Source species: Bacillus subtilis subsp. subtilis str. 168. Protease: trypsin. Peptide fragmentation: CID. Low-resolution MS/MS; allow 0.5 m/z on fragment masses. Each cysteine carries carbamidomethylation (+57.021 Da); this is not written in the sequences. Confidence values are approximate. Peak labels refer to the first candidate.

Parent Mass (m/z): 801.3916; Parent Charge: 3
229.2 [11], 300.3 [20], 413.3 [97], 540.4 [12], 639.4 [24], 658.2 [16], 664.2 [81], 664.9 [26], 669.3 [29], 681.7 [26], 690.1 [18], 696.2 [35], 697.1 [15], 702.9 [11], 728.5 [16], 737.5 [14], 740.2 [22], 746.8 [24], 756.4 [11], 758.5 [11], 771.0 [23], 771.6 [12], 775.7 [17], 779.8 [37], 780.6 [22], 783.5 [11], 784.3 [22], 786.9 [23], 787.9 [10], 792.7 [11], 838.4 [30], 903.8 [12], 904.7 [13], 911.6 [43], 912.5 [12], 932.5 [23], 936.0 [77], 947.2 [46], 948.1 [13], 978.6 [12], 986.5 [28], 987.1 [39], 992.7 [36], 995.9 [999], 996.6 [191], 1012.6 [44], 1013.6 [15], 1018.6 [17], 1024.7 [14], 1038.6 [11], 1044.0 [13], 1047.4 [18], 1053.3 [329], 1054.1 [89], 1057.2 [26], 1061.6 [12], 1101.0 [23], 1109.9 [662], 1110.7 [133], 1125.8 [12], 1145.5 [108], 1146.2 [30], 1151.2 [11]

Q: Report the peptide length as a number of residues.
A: Length: 20 residues.

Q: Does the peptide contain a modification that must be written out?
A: No modifications to list.

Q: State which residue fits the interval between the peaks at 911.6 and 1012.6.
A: A residue mass of 101.0, that of threonine (T), matches the observed gap of 101.0.

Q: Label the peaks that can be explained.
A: 669.3 is y5, 911.6 is y7, 1012.6 is y8, 947.2 is y15++, 995.9 is y16++, 664.2 is y16+++, 1053.3 is y17++, 1109.9 is y18++, 740.2 is y18+++, 413.3 is b4, 639.4 is b11++, 696.2 is b12++, 746.8 is b13++, 986.5 is y16-H2O++, 1145.5 is y19++ or b10-NH3, 912.5 is y7 iso1, 1013.6 is y8 iso1

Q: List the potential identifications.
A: LALDPSMYRDDLTLEEMVYK (confidence 99%)

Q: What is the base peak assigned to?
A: m/z: 995.9 | Ion: y16++ | Description: the last 16 residues (PSMYRDDLTLEEMVYK), charge 2+

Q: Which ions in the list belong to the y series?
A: y5, y7, y8, y15, y16, y17 and y18.

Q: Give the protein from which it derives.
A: Protein IolH (iolH, P42418), residues 3 to 22.